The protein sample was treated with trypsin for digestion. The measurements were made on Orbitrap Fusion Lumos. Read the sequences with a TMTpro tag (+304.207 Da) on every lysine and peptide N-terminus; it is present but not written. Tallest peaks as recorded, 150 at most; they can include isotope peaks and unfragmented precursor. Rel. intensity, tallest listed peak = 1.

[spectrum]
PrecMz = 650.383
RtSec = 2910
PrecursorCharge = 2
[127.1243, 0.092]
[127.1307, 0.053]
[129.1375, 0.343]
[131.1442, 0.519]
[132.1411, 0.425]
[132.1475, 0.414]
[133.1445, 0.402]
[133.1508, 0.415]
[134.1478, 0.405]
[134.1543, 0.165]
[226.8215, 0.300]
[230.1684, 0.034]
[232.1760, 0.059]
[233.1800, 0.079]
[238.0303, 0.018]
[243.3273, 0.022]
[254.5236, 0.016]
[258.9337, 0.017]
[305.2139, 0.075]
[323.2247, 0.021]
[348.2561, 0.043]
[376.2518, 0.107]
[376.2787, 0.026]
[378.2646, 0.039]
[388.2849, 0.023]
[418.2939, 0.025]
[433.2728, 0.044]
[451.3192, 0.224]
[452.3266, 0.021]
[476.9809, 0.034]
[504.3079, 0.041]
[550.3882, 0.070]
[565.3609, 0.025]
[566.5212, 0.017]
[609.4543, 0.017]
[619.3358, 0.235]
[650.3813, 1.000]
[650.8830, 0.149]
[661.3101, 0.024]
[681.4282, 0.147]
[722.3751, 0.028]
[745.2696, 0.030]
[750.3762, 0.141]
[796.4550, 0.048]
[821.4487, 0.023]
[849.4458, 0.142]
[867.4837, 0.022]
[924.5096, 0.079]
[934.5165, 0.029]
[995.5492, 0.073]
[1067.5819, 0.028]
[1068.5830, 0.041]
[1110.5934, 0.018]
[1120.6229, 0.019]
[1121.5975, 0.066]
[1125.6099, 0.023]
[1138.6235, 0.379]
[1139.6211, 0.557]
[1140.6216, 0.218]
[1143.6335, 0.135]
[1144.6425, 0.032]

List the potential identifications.
AGAN(deam)MVK - 99%

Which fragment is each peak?
- y1, 451.3192
- y2, 550.3882
- y3, 681.4282
- y4, 796.4550
- y5, 867.4837
- y6, 924.5096
- b1, 376.2518
- b2, 433.2728
- b3, 504.3079
- b4, 619.3358
- b5, 750.3762
- b6, 849.4458
- a1, 348.2561
- a6, 821.4487
- prec++, 650.3813
- intact tag, 305.2139
- reporter ion, 127.1243
- reporter ion, 127.1307
- reporter ion, 129.1375
- reporter ion, 131.1442
- reporter ion, 132.1411
- reporter ion, 132.1475
- reporter ion, 133.1445
- reporter ion, 133.1508
- reporter ion, 134.1478
- reporter ion, 134.1543
- y1 M+1, 452.3266
- prec++ M+1, 650.8830

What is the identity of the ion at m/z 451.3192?
m/z 451.3192 corresponds to y1, i.e. the last residue (K), charge 1+.

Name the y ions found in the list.
y1, y2, y3, y4, y5 and y6.